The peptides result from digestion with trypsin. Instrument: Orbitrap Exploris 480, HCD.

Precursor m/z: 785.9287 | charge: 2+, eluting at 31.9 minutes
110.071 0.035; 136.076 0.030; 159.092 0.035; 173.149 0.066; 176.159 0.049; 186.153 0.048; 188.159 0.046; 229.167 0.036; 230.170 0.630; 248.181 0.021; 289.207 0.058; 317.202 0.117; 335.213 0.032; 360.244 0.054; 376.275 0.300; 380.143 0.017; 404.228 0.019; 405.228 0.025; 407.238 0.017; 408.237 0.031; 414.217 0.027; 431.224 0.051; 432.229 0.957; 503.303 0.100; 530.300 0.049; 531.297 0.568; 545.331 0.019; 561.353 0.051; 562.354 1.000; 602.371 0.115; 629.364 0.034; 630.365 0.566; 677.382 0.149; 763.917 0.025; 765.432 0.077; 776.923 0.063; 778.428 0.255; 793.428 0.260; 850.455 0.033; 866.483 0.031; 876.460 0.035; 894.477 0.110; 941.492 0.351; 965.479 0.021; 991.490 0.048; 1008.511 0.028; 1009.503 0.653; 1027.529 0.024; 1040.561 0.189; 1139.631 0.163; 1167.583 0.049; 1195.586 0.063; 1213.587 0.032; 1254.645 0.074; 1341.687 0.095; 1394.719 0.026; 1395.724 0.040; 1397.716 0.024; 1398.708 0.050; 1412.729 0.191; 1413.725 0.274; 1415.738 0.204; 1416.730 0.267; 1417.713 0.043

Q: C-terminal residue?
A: It is lysine (K).

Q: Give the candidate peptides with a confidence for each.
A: (tmt)-SDVVYTDWK(tmt)
Match probability: 0.99
Other possibilities: none found

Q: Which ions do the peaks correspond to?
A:
Y immonium 136.08
W immonium 159.09
intact tag 230.17
a1 289.21
b1 317.20
y1 376.28
internal YTD 380.14
b2-H2O 414.22
b2 432.23
a3 503.30
b3 531.30
y2-NH3 545.33
y2 562.35
a4 602.37
b4 630.37
y3 677.38
a5 765.43
precursor-H2O^2 776.92
y4 778.43
b5 793.43
a6 866.48
b6-H2O 876.46
b6 894.48
y5 941.49
b7-H2O 991.49
b7 1009.50
y6 1040.56
y7 1139.63
a8 1167.58
b8 1195.59
y8 1254.65

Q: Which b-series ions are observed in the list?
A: b1, b2, b3, b4, b5, b6, b7 and b8.

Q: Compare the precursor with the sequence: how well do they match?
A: Theory gives m/z 785.9295; the error is then -1.0 ppm.

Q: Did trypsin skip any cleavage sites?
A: None were missed.